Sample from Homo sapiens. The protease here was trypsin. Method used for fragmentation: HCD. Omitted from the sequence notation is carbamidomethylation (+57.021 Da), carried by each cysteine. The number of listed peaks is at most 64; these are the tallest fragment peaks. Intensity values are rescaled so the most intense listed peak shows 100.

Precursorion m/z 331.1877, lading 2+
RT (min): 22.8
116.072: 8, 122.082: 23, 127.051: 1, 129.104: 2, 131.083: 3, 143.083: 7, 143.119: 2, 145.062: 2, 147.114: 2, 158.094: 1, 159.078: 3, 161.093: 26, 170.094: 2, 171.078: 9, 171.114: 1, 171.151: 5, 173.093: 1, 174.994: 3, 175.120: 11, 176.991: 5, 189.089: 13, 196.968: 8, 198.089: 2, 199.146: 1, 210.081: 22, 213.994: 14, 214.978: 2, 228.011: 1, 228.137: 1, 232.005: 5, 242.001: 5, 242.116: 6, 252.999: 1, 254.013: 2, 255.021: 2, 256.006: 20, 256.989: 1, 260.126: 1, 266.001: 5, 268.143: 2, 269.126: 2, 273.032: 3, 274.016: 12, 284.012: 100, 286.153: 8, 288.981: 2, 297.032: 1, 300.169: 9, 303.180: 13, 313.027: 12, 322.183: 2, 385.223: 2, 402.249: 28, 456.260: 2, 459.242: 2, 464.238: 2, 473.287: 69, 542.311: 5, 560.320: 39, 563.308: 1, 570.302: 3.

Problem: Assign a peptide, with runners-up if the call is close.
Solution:
1. TSAVQR, 99%

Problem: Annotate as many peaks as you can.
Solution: int. SA-CO at 131.083, int. AV-CO at 143.119, y1-NH3 at 158.094, int. SA at 159.078, a2 at 161.093, b2-H2O at 171.078, int. AV at 171.114, y1 at 175.120, b2 at 189.089, int. VQ at 228.137, b3-H2O at 242.116, b3 at 260.126, y2-NH3 at 286.153, y2 at 303.180, parent-H2O 2+ at 322.183, y3-NH3 at 385.223, y3 at 402.249, y4-NH3 at 456.260, y4 at 473.287, y5-H2O at 542.311, y5 at 560.320

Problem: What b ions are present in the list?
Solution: b2 and b3.

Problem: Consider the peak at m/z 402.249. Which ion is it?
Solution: At m/z 402.249: y3, corresponding to the last 3 residues (VQR), charge 1+.

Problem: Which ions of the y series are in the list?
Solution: y1, y2, y3, y4 and y5.

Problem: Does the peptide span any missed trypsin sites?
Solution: No site was missed.